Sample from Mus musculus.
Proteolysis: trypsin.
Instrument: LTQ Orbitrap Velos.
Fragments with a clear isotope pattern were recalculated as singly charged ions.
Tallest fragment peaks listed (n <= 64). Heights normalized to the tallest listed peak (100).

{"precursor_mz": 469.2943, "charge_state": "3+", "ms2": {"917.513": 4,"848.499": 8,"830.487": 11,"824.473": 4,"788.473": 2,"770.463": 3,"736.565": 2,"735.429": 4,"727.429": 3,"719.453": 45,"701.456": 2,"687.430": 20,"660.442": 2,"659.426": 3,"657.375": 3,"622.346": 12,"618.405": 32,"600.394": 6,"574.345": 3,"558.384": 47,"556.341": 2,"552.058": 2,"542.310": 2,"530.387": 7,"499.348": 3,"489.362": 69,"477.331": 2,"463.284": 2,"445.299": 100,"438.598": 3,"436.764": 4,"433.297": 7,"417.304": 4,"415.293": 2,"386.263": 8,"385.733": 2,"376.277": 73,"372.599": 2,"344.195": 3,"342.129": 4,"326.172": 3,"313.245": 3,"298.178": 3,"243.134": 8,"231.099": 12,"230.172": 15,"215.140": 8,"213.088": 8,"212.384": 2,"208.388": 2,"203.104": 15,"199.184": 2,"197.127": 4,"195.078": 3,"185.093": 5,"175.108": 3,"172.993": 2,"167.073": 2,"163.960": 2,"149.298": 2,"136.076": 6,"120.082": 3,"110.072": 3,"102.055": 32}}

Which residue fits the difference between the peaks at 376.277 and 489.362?
The difference is 113.085, which corresponds to leucine or isoleucine (L/I), residue mass 113.084.

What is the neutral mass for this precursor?
Result 1404.861 Da; calc: (m/z − 1.00728) × 3.

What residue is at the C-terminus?
It is lysine (K).

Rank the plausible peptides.
SK[TMT6plex]IETELK[TMT6plex]
Certainty: confident

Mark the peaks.
b2 445.299, y1 376.277, y2 489.362, b3 558.384, y4 719.453, y3 618.405, imm E 102.055, b4 687.430, internal-ET-CO 203.104, whole tag 230.172, internal-ET 231.099, y5-H2O 830.487, y5 848.499, internal-IE 243.134, internal-ET-H2O 213.088, internal-IE-CO 215.140, a3 530.387, y3-H2O 600.394, b6 917.513, a2 417.304, b5-H2O 770.463, b5 788.473, b5-H2O^2 385.733

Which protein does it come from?
Calcyclin-binding protein (Cacybp, Q9CXW3), residues 36 to 43.

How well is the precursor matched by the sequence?
theoretical_mz=469.2937; error=+1.2 ppm.